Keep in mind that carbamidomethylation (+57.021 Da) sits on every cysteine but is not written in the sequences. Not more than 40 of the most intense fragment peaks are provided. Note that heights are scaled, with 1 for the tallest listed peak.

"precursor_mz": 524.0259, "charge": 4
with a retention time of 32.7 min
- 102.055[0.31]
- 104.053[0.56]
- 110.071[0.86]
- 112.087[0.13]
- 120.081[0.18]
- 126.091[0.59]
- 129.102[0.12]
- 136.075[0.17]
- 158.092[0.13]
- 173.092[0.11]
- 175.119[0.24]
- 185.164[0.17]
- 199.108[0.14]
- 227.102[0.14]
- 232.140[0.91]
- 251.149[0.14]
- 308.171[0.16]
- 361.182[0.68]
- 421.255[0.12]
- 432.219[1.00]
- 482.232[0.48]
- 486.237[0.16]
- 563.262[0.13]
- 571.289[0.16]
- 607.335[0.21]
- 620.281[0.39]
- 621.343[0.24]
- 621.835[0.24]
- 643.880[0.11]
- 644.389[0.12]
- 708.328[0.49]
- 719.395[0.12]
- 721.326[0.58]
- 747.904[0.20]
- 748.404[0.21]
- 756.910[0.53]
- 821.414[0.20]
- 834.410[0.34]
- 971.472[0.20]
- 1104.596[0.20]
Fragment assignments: 175.119 = y1 +R, 232.140 = y2 +G, 361.182 = y3 +E, 432.219 = y4 +A, 563.262 = y5 +M, 620.281 = y6 +G, 721.326 = y7 +T, 834.410 = y8 +L, 971.472 = y9 +H, 486.237 = y9++, 571.289 = y10++ +K(ac), 158.092 = y1-NH3, 482.232 = b4-H2O, 708.328 = b6-H2O, 821.414 = b7-H2O, 1104.596 = b9-H2O, 756.910 = b13-H2O++, 102.055 = a1, 199.108 = PE-CO internal, 227.102 = PE internal, 251.149 = HL internal, 308.171 = K(ac)H internal, 421.255 = LK(ac)H internal, 104.053 = imm(M), 110.071 = imm(H), 112.087 = imm(R-NH3), 126.091 = imm(K(ac)-NH3)
Candidate peptides:
#1 EDVRPELLK(ac)HLTGMAEGR | 0.99
Chemical formula: C89H149N27O29S; Matched intensity: 82%; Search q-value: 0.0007; Observed mass: 2092.074 Da; Residues the ladder does not order: E1-L8

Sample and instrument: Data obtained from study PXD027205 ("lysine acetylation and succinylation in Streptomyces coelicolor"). This one is from Streptomyces coelicolor. Recorded for this sample: strain: M145; material: mycelium cells; medium: TSB with 50 mM glucose; time: log phase, 2 days. Proteins were digested with trypsin. The instrument in this experiment was Q Exactive HF-X; ions were fragmented by HCD.